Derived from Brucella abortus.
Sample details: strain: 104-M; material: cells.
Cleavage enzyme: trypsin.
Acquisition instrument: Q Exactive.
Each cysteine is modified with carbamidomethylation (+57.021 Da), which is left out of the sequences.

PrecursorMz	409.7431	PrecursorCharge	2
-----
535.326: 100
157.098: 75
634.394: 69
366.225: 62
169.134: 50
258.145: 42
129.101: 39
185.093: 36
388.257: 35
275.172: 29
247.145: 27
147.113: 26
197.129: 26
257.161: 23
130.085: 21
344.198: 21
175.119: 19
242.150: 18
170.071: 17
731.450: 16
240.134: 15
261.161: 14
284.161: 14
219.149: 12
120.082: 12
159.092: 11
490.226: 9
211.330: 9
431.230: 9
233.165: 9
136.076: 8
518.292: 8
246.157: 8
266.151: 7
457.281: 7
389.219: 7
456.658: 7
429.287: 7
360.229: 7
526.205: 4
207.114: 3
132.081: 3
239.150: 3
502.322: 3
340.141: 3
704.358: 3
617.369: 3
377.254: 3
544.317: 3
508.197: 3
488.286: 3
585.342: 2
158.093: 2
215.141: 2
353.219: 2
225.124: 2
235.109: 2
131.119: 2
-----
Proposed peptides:
1. SPVFLQK	firm
Modifications: none
Chemical formula: C39H63N9O10
Intensity explained: 84%
Backbone bonds with an ion: 6 of 6
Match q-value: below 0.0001
Source protein: Orotate phosphoribosyltransferase (pyrE, Q57E89)
Location: 29-35
Species: Brucella abortus
Observed mass: 817.472 Da
Residues the ladder does not order: none
Annotation:
-----
535.326: 100 "y4"
157.098: 75 "a2"
634.394: 69 "y5"
366.225: 62 "y6^2+"
169.134: 50 "int PV-CO"
258.145: 42 "y2-NH3"
129.101: 39 "y1-H2O"
185.093: 36 "b2"
388.257: 35 "y3"
275.172: 29 "y2"
247.145: 27 "int VF"
147.113: 26 "y1"
197.129: 26 "int PV"
257.161: 23 "y2-H2O"
130.085: 21 "y1-NH3"
344.198: 21 "int PVF"
175.119: 19 "?"
242.150: 18 "int LQ"
170.071: 17 "?"
731.450: 16 "y6"
240.134: 15 "?"
261.161: 14 "int FL"
284.161: 14 "b3"
219.149: 12 "int VF-CO"
120.082: 12 "immonium F"
159.092: 11 "?"
490.226: 9 "?"
211.330: 9 "?"
431.230: 9 "b4"
233.165: 9 "int FL-CO"
136.076: 8 "?"
518.292: 8 "?"
246.157: 8 "?"
266.151: 7 "b3-H2O"
457.281: 7 "int PVFL"
389.219: 7 "int FLQ"
456.658: 7 "?"
429.287: 7 "?"
360.229: 7 "int VFL"
526.205: 4 "?"
207.114: 3 "?"
132.081: 3 "?"
239.150: 3 "?"
502.322: 3 "?"
340.141: 3 "?"
704.358: 3 "?"
617.369: 3 "y5-NH3"
377.254: 3 "?"
544.317: 3 "b5"
508.197: 3 "?"
488.286: 3 "int VFLQ"
585.342: 2 "int PVFLQ"
158.093: 2 "?"
215.141: 2 "?"
353.219: 2 "?"
225.124: 2 "?"
235.109: 2 "?"
131.119: 2 "?"
-----